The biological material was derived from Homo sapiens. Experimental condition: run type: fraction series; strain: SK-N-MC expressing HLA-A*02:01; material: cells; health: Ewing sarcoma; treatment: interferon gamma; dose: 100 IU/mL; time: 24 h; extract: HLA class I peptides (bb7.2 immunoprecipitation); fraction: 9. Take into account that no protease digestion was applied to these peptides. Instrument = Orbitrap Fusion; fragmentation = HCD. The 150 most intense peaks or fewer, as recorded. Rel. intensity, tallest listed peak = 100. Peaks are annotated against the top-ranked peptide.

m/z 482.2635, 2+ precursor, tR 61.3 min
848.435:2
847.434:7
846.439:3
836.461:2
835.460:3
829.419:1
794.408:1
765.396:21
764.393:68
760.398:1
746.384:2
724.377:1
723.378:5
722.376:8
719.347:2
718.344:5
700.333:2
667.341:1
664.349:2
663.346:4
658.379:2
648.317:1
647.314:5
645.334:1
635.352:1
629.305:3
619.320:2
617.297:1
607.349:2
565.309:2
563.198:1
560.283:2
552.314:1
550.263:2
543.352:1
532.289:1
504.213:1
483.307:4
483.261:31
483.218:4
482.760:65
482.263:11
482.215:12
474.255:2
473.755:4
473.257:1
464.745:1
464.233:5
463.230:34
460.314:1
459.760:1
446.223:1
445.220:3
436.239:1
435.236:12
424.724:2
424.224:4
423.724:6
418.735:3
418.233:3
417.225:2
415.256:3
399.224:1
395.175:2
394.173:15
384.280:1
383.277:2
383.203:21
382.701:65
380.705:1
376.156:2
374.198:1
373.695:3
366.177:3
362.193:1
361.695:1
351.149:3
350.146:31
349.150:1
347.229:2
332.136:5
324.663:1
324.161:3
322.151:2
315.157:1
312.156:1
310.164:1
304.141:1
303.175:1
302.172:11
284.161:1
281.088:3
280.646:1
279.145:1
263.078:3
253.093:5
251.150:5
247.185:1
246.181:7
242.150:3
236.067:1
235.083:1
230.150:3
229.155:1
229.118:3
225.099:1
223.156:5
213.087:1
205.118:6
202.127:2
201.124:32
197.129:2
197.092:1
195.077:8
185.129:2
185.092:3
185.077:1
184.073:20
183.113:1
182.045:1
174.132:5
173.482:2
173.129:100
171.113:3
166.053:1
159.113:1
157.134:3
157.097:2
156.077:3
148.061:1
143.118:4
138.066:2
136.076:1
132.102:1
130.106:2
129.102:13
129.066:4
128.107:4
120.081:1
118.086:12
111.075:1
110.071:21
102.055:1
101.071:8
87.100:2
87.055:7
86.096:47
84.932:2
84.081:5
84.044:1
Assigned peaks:
y1 +V	118.086
y2 +K	246.181
y3 +T	347.229
y4 +L	460.314
y5 +M[+15.9949]	607.349
y6 +D	722.376
y6^2+	361.695
y7 +L	835.460
y7^2+	418.233
b2 +GA	129.066
b3 +L	242.150
b5 +DM[+15.9949]	504.213
b6 +L	617.297
b7 +T	718.344
b8 +K	846.439
b8^2+	423.724
y2-NH3	229.155
y5-CH4SO	543.352
y6-CH4SO	658.379
b7-H2O	700.333
b8-NH3	829.419
a2	101.071
precursor-H2O^2+	473.257
precursor^2+	482.263
imm(K-NH3)	84.081
imm(L/I)	86.096
imm(L/I) isotope	87.100
y2 isotope	247.185
y7^2+ isotope	418.735
b8^2+ isotope	424.224
b8^2+ 2nd isotope	424.724
b7 isotope	719.347
y6 isotope	723.378
y6 2nd isotope	724.377
y7 isotope	836.461
Best hit: GALDM[+15.9949]LTKV
ID confidence: high, 99%
Other possibilities: none found
Modifications: oxidation on M5
Molecular formula: C41H74N10O14S
Precursor mass error: +1.8 ppm
Backbone bonds with an ion: 7 of 8
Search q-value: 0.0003
Measured neutral mass: 962.512 Da
Likely also present: SLPDHLPSV (2+), giving b2 201.124, y2 205.118, y3 302.172, y4 415.256, b5 550.263, y5 552.314, b6 663.346, y6 667.341, b7 760.398, y7 764.393, b8 847.434